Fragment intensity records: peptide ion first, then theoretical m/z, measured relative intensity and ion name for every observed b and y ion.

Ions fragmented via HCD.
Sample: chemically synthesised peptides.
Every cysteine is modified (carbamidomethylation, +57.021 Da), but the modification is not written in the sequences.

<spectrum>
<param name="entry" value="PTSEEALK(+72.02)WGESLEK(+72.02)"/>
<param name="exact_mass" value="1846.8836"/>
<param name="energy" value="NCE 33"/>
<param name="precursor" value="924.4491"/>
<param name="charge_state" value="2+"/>
<mzs>286.140 415.182 544.225 615.262 815.386 928.462 1233.636 1304.673 1433.716 1562.758</mzs>
<intensities>64 82 100 84 10 2 49 33 16 6</intensities>
<label>"b3" "b4" "b5" "b6" "b14++" "b8" "y9" "y10" "y11" "y12"</label>
</spectrum>

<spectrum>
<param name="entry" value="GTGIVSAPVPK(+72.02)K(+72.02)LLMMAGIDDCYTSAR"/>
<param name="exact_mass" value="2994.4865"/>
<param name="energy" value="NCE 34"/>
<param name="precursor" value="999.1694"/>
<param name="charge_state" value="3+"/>
<mzs>159.076 175.119 216.098 246.156 329.182 333.188 428.250 434.236 515.282 540.308 586.320 597.299 640.366 683.372 696.909 753.451 782.441 1062.576 1079.609 1157.489 1279.726 1334.163 1392.810 1505.894</mzs>
<intensities>6 62 17 27 62 38 51 54 18 8 47 24 39 11 21 8 100 73 25 90 43 56 49 16</intensities>
<label>"b2" "y1" "b3" "y2" "b4" "y3" "b5" "y4" "b6" "b11++" "b7" "y5" "b12++" "b8" "b13++" "b14++" "b9" "b20++" "b11" "y10" "b12" "y23++" "b13" "b14"</label>
</spectrum>

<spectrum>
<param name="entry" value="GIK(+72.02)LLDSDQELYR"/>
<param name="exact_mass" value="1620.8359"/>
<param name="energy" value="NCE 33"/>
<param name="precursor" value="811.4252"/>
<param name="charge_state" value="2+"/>
<mzs>171.113 175.119 338.182 371.229 451.266 484.313 580.309 597.397 708.367 726.372 823.394 910.427 1025.453 1138.537 1251.622 1451.738</mzs>
<intensities>10 18 9 78 10 12 5 2 34 1 10 52 78 100 77 10</intensities>
<label>"b2" "y1" "y2" "b3" "y3" "b4" "y4" "b5" "y5" "y11++" "y6" "y7" "y8" "y9" "y10" "y11"</label>
</spectrum>

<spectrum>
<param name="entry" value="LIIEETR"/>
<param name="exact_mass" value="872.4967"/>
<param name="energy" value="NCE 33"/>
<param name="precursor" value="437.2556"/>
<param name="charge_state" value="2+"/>
<mzs>175.119 227.175 276.167 324.172 340.259 405.209 534.252 647.336 760.420</mzs>
<intensities>12 14 27 1 1 14 31 100 14</intensities>
<label>"y1" "b2" "y2" "y5++" "b3" "y3" "y4" "y5" "y6"</label>
</spectrum>

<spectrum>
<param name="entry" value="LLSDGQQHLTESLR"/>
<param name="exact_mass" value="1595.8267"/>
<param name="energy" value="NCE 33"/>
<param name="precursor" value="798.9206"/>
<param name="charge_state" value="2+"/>
<mzs>175.119 227.175 314.207 375.235 429.234 504.278 584.807 605.325 642.321 685.837 718.409 742.373 742.379 855.468 879.432 983.527 1093.564 1168.607 1283.634 1370.666</mzs>
<intensities>46 28 14 45 9 24 61 73 16 96 71 33 33 100 23 46 10 39 16 74</intensities>
<label>"y1" "b2" "b3" "y3" "b4" "y4" "y10++" "y5" "y11++" "y12++" "y6" "b7" "y13++" "y7" "b8" "y8" "b10" "y10" "y11" "y12"</label>
</spectrum>